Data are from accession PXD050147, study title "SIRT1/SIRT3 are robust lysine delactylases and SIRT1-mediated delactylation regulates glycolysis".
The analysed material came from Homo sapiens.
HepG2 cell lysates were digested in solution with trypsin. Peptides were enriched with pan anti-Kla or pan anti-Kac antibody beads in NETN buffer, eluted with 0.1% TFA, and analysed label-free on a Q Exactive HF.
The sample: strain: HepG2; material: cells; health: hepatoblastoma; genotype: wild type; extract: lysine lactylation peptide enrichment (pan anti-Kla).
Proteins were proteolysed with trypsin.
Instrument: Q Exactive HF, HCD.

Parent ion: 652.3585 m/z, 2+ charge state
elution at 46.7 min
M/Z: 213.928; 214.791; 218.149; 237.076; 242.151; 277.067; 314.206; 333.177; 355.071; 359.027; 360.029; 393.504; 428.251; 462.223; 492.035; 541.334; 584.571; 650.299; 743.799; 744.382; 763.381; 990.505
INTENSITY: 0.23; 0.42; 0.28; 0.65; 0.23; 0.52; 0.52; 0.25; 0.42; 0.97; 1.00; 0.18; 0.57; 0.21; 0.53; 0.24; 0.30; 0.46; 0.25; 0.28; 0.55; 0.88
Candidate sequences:
#1 IK[Lactyl]NIISTEDAK, probability 90%
Mods: lactylation on K2
Chemical formula: C56H98N14O21
Calculated monoisotopic mass: 1302.7031 Da
Matched intensity: 40%
Cleavages seen: 7 of 10
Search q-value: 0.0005
Measured neutral mass: 1302.702 Da
Residues the ladder does not order: I1-K2, S6-T7, A10-K11
Marked peaks: y2 = 218.149, b2 = 314.206, y3 = 333.177, b3 = 428.251, y4 = 462.223, b4 = 541.334, y6 = 650.299, y7 = 763.381, y9 = 990.505